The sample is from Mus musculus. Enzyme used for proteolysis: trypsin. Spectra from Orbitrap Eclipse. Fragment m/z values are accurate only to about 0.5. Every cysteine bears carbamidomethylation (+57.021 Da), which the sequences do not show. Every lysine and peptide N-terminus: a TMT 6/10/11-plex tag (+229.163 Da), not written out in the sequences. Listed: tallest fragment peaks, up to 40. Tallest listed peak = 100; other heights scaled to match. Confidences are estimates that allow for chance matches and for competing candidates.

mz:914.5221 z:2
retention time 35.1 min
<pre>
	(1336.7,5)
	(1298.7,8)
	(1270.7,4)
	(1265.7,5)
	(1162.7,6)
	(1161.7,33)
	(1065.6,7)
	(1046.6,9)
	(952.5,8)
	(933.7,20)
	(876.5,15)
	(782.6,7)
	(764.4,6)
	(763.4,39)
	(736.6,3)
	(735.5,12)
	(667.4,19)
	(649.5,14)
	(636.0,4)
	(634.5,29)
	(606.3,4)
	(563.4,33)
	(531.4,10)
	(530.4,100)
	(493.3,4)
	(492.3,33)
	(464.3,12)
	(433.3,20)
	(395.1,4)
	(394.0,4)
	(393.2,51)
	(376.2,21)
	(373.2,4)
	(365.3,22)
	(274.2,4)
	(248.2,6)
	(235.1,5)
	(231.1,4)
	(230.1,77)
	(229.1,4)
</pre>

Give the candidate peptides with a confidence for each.
YVAAELGLDHPGK - 0.99

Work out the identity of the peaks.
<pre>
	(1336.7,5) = y11
	(1298.7,8) = b10
	(1270.7,4) = a10
	(1265.7,5) = y10
	(1162.7,6) = b9 isotope
	(1161.7,33) = b9
	(1065.6,7) = y8
	(1046.6,9) = b8
	(952.5,8) = y7
	(933.7,20) = b7
	(876.5,15) = b6
	(782.6,7) = y5
	(764.4,6) = ?
	(763.4,39) = b5
	(736.6,3) = ?
	(735.5,12) = a5
	(667.4,19) = y4
	(649.5,14) = y4-H2O
	(636.0,4) = ?
	(634.5,29) = b4
	(606.3,4) = a4
	(563.4,33) = b3
	(531.4,10) = y3 isotope
	(530.4,100) = y3
	(493.3,4) = b2 isotope
	(492.3,33) = b2
	(464.3,12) = a2
	(433.3,20) = y2
	(395.1,4) = ?
	(394.0,4) = b1 isotope
	(393.2,51) = b1
	(376.2,21) = y1
	(373.2,4) = ?
	(365.3,22) = a1
	(274.2,4) = ?
	(248.2,6) = ?
	(235.1,5) = ?
	(231.1,4) = ?
	(230.1,77) = ?
	(229.1,4) = ?
</pre>

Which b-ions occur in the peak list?
b1, b2, b3, b4, b5, b6, b7, b8, b9 and b10.

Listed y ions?
y1, y2, y3, y4, y5, y7, y8, y10 and y11.

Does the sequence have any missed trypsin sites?
There are none.